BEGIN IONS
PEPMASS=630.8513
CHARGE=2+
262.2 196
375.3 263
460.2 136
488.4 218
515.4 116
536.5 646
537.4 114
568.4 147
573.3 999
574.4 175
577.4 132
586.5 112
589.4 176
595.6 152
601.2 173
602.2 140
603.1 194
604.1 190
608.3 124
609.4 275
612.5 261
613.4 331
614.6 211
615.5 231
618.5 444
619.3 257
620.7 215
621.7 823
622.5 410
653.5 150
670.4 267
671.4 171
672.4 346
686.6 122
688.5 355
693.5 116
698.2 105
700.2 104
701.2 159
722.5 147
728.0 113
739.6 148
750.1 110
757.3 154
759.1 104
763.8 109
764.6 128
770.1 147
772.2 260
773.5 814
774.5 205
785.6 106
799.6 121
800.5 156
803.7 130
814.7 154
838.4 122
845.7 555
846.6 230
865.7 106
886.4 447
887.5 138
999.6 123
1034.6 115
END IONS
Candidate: FNLLTVPSVDR
Probability correct: 0.99
Next best: n/a
PTMs: none | Calculated monoisotopic mass: 1259.6874 Da | Mass error: +0.5 ppm | Neutral mass: 1259.688 Da
Identified fragments: 262.2 is b2+, 375.3 is b3+, 488.4 is b4+, 573.3 is y5+, 574.4 is y5+ 13C, 589.4 is b5+, 621.7 is precursor-H2O++, 670.4 is b6-H2O+, 672.4 is y6+, 688.5 is b6+, 773.5 is y7+, 774.5 is y7+ 13C, 785.6 is b7+, 886.4 is y8+, 887.5 is y8+ 13C, 999.6 is y9+

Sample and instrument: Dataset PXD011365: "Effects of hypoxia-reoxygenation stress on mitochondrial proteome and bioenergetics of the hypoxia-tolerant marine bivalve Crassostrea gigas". The biological material was derived from Magallana gigas. Sample conditions: material: gill mitochondria; extract: phosphoprotein-enriched mitochondrial proteins. Digest: trypsin. Fragment masses are of low resolution, good to about 0.5 m/z.